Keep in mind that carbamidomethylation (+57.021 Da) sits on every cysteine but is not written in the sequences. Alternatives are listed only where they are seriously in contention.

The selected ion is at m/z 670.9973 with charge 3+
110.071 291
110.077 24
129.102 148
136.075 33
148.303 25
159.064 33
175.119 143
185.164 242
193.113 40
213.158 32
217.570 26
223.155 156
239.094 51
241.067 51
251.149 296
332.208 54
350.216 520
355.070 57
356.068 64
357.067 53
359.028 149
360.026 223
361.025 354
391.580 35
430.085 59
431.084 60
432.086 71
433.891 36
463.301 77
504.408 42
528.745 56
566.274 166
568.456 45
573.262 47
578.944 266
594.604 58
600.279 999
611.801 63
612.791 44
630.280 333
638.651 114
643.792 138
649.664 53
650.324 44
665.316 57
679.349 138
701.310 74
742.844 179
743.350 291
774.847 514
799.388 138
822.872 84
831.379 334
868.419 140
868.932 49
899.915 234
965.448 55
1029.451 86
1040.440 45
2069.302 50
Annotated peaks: 175.119 (y(1) +R) | 573.262 (y(4) +NM[Oxidation]H) | 630.280 (y(5) +G) | 743.350 (y(6) +L) | 1029.451 (y(9) +GND) | 643.792 (y(11)++ +EK) | 701.310 (y(12)++ +D) | 774.847 (y(13)++ +F) | 831.379 (y(14)++ +L) | 899.915 (y(15)++ +H) | 600.279 (y(15)+++) | 213.158 (b(2) +VI) | 350.216 (b(3) +H) | 463.301 (b(4) +L) | 566.274 (y(5)-CH4SO) | 965.448 (y(9)-CH4SO) | 611.801 (y(11)-CH4SO++) | 742.844 (y(13)-CH4SO++) | 799.388 (y(14)-CH4SO++) | 822.872 (y(14)-NH3++) | 332.208 (b(3)-H2O) | 185.164 (a(2)) | 649.664 (p-CH4SO+++) | 665.316 (p-NH3+++) | 223.155 (int. IH-CO) | 251.149 (int. IH) | 110.071 (immonium H)
Candidate sequences:
1. VIHLFDEKGNDLGNM[Oxidation]HR 99%
Mods: oxidation on M15
Precursor error: -2.0 ppm
Share of listed intensity explained: 68%
Bond coverage: 10 of 16
Source protein: Translation initiation factor IF-3, mitochondrial (MTIF3, Q9H2K0)
Residues: 86-102
Taxon: Homo sapiens
Observed mass: 2009.970 Da
Stretches of unproven order: V1-I2, E7-K8, G9-D11, N14-H16

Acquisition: Taxonomy: Homo sapiens. The peptides come from proteins digested with trypsin. The fragmentation method was HCD.